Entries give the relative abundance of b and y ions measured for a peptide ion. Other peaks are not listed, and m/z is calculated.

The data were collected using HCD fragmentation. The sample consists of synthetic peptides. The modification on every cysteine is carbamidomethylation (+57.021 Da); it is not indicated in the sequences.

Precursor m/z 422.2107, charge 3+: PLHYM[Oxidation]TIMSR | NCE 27
#1 175.119/16 <y1>
#2 211.144/7 <b2>
#3 256.137/14 <b4 2+>
#4 262.151/23 <y2>
#5 329.655/16 <b5 2+>
#6 348.203/45 <b3>
#7 380.178/8 <b6 2+>
#8 393.191/100 <y3>
#9 506.276/30 <y4>
#10 511.266/31 <b4>
#11 527.744/10 <y8 2+>
#12 584.286/15 <y9 2+>
#13 607.323/31 <y5>
#14 658.302/6 <b5>
#15 754.359/7 <y6>
#16 759.349/10 <b6>
#17 917.422/8 <y7>

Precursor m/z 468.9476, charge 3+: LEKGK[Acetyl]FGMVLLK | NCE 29
#1 147.113/33 <y1>
#2 236.678/1 <y4 2+>
#3 243.134/11 <b2>
#4 260.197/32 <y2>
#5 299.682/10 <b5 2+>
#6 371.229/3 <b3>
#7 373.216/4 <b6 2+>
#8 373.281/27 <y3>
#9 401.727/5 <b7 2+>
#10 404.243/3 <y7 2+>
#11 428.250/1 <b4>
#12 472.349/30 <y4>
#13 516.781/3 <b9 2+>
#14 581.854/65 <y10 2+>
#15 598.356/19 <b5>
#16 603.390/18 <y5>
#17 646.376/100 <y11 2+>
#18 660.411/61 <y6>
#19 745.424/3 <b6>
#20 802.446/10 <b7>
#21 807.480/32 <y7>
#22 933.486/9 <b8>
#23 977.585/2 <y8>
#24 1032.555/14 <b9>
#25 1034.607/28 <y9>
#26 1145.639/6 <b10>

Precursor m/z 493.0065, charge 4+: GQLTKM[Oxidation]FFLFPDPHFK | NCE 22
#1 147.113/1 <y1>
#2 186.087/53 <b2>
#3 264.650/100 <y4 2+>
#4 294.181/4 <y2>
#5 299.171/9 <b3>
#6 338.178/1 <b6 2+>
#7 370.690/72 <y6 2+>
#8 383.203/1 <y9 3+>
#9 400.219/4 <b4>
#10 411.713/6 <b7 2+>
#11 431.240/5 <y3>
#12 444.224/39 <y7 2+>
#13 481.237/3 <y11 3+>
#14 485.247/14 <b8 2+>
#15 500.766/16 <y8 2+>
#16 523.936/2 <y12 3+>
#17 528.293/34 <y4>
#18 541.789/10 <b9 2+>
#19 557.618/19 <y13 3+>
#20 574.300/8 <y9 2+>
#21 595.313/51 <y14 3+>
#22 615.323/6 <b10 2+>
#23 643.320/6 <y5>
#24 675.349/5 <b6>
#25 740.373/94 <y6>
#26 785.400/7 <y12 2+>
#27 822.418/9 <b7>
#28 835.924/1 <y13 2+>
#29 887.441/15 <y7>
#30 969.486/6 <b8>
#31 1000.525/4 <y8>
#32 1082.570/7 <b9>
#33 1229.639/1 <b10>

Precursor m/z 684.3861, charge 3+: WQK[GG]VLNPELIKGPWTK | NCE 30
#1 147.113/22 <y1>
#2 248.160/29 <y2>
#3 315.145/37 <b2>
#4 358.708/5 <y6 2+>
#5 415.250/9 <y7 2+>
#6 434.240/9 <y3>
#7 471.792/13 <y8 2+>
#8 531.293/20 <y4>
#9 555.291/15 <b8 2+>
#10 557.283/32 <b3>
#11 584.840/100 <y10 2+>
#12 588.314/99 <y5>
#13 611.833/6 <b9 2+>
#14 641.861/41 <y11 2+>
#15 656.351/17 <b4>
#16 698.403/58 <y12 2+>
#17 716.409/72 <y6>
#18 747.938/47 <y13 2+>
#19 769.436/14 <b5>
#20 829.493/57 <y7>
#21 869.007/70 <y14 2+>
#22 883.478/25 <b6>
#23 933.036/7 <y15 2+>
#24 942.577/52 <y8>
#25 1071.620/13 <y9>
#26 1109.574/6 <b8>
#27 1168.672/59 <y10>
#28 1222.658/6 <b9>
#29 1282.715/10 <y11>
#30 1395.799/10 <y12>

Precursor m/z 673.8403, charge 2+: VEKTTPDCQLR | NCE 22
#1 175.119/5 <y1>
#2 229.118/10 <b2>
#3 357.213/15 <b3>
#4 458.261/18 <b4>
#5 495.737/5 <y8 2+>
#6 559.309/38 <b5>
#7 559.785/100 <y9 2+>
#8 576.292/15 <y4>
#9 624.306/18 <y10 2+>
#10 691.319/3 <y5>
#11 771.388/13 <b7>
#12 788.372/92 <y6>
#13 889.420/36 <y7>
#14 990.467/62 <y8>

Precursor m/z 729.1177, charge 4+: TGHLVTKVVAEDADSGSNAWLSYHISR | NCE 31
#1 159.076/5 <b2>
#2 175.119/9 <y1>
#3 256.651/7 <y4 2+>
#4 262.151/17 <y2>
#5 296.135/36 <b3>
#6 338.182/2 <y5 2+>
#7 369.219/4 <b7 2+>
#8 375.235/16 <y3>
#9 381.698/9 <y6 2+>
#10 409.219/23 <b4>
#11 418.753/14 <b8 2+>
#12 438.240/12 <y7 2+>
#13 468.287/10 <b9 2+>
#14 503.806/7 <b10 2+>
#15 508.288/24 <b5>
#16 512.294/33 <y4>
#17 531.280/12 <y8 2+>
#18 566.799/4 <y9 2+>
#19 568.327/6 <b11 2+>
#20 609.336/10 <b6>
#21 618.306/5 <b19 3+>
#22 623.820/4 <y10 2+>
#23 625.841/9 <b12 2+>
#24 661.359/6 <b13 2+>
#25 667.336/6 <y11 2+>
#26 675.357/29 <y5>
#27 695.847/8 <y12 2+>
#28 718.873/14 <b14 2+>
#29 737.430/8 <b7>
#30 739.363/16 <y13 2+>
#31 762.389/100 <y6>
#32 790.899/6 <b16 2+>
#33 796.876/12 <y14 2+>
#34 832.395/12 <y15 2+>
#35 834.415/11 <b17 2+>
#36 835.750/4 <y23 3+>
#37 873.445/7 <y24 3+>
#38 875.473/65 <y7>
#39 889.908/15 <y16 2+>
#40 891.437/14 <b18 2+>
#41 926.955/27 <b19 2+>
#42 954.430/12 <y17 2+>
#43 989.948/12 <y18 2+>
#44 1006.604/4 <b10>
#45 1039.482/7 <y19 2+>
#46 1061.553/34 <y8>
#47 1132.590/7 <y9>
#48 1246.633/4 <y10>
#49 1390.686/2 <y12>

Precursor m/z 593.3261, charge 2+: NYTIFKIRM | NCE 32
#1 150.058/2 <y1>
#2 278.114/37 <b2>
#3 306.159/9 <y2>
#4 347.707/6 <y5 2+>
#5 379.161/16 <b3>
#6 404.249/7 <y6 2+>
#7 419.243/14 <y3>
#8 454.773/21 <y7 2+>
#9 518.801/3 <b8 2+>
#10 536.305/13 <y8 2+>
#11 547.338/25 <y4>
#12 694.407/88 <y5>
#13 807.491/57 <y6>
#14 908.539/100 <y7>
#15 1071.602/4 <y8>

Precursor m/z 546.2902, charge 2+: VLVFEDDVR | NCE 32
#1 175.119/9 <y1>
#2 213.160/100 <b2>
#3 274.187/60 <y2>
#4 312.228/10 <b3>
#5 389.214/10 <y3>
#6 390.680/4 <y6 2+>
#7 440.214/2 <y7 2+>
#8 504.241/12 <y4>
#9 633.284/34 <y5>
#10 780.352/91 <y6>
#11 879.421/91 <y7>
#12 992.505/9 <y8>

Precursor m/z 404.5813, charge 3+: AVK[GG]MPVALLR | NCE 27
#1 171.113/7 <b2>
#2 175.119/11 <y1>
#3 207.129/3 <b3 2+>
#4 272.649/2 <b4 2+>
#5 288.203/17 <y2>
#6 321.176/4 <b5 2+>
#7 334.726/7 <y6 2+>
#8 401.287/22 <y3>
#9 413.251/16 <b3>
#10 472.324/100 <y4>
#11 544.291/22 <b4>
#12 571.393/14 <y5>
#13 641.344/6 <b5>
#14 668.445/33 <y6>
#15 740.412/4 <b6>
#16 799.486/3 <y7>